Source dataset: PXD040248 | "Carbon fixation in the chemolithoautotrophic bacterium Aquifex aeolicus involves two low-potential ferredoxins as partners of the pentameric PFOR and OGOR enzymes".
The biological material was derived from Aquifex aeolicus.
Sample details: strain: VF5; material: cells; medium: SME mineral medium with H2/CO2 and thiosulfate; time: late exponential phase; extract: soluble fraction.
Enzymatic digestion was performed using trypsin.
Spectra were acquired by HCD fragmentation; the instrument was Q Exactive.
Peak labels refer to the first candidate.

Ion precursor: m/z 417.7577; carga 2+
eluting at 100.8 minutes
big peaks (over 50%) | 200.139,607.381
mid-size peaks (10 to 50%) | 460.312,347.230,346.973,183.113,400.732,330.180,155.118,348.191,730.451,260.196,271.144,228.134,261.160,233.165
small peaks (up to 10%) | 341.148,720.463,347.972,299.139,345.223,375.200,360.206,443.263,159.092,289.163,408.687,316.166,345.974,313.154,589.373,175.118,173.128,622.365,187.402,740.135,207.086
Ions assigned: 260.20: y(2); 347.23: y(3); 460.31: y(4); 607.38: y(5); 720.46: y(6); 228.13: b(2); 375.20: b(3); 589.37: y(5)-H2O; 200.14: a(2); 233.17: internal LF-CO; 261.16: internal LF; 330.18: internal FLS-H2O; 348.19: internal FLS
Plausible peptides: {"NLFLSLK": "99%"}
Monoisotopic mass: 833.5011 Da
Precursor error: -0.3 ppm
Intensity explained: 63%
Bonds covered: 5 of 6
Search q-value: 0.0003
Species: Aquifex aeolicus
Measured neutral mass: 833.501 Da